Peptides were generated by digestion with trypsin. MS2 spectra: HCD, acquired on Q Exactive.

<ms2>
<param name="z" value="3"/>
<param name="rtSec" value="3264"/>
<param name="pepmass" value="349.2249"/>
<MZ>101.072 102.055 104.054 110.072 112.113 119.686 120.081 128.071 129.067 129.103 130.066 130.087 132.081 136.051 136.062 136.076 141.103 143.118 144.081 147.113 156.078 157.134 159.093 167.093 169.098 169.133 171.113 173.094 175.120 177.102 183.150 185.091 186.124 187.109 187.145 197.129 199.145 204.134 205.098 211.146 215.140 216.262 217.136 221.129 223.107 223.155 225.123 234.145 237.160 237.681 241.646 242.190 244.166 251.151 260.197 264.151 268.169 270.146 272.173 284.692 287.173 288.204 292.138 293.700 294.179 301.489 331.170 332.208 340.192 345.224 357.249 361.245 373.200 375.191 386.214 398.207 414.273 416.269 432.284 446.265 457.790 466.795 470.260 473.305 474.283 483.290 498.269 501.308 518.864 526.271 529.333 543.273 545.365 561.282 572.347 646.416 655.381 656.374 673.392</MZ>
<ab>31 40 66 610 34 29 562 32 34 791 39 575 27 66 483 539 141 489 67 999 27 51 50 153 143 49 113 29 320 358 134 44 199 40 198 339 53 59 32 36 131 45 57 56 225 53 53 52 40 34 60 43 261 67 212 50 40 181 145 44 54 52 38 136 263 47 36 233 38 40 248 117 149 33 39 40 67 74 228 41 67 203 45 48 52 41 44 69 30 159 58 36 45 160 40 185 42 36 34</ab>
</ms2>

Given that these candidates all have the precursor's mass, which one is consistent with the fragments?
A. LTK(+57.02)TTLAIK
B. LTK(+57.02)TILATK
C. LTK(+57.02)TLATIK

Answer: C
Matched b and y ions: 9 for A, 9 for B and 11 for C.

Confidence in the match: 90%
Marked peaks:
| m/z | ion |
|---|---|
| 129.103 | y1-H2O |
| 130.087 | y1-NH3 |
| 147.113 | y1 |
| 187.145 | a2 |
| 197.129 | b2-H2O |
| 215.140 | b2 |
| 251.151 | b4 2+ |
| 260.197 | y2 |
| 361.245 | y3 |
| 414.273 | y4-H2O |
| 416.269 | y7 2+ |
| 432.284 | y4 |
| 457.790 | y8-H2O 2+ |
| 466.795 | y8 2+ |
| 473.305 | a4 |
| 483.290 | b4-H2O |
| 501.308 | b4 |
| 545.365 | y5 |
| 646.416 | y6 |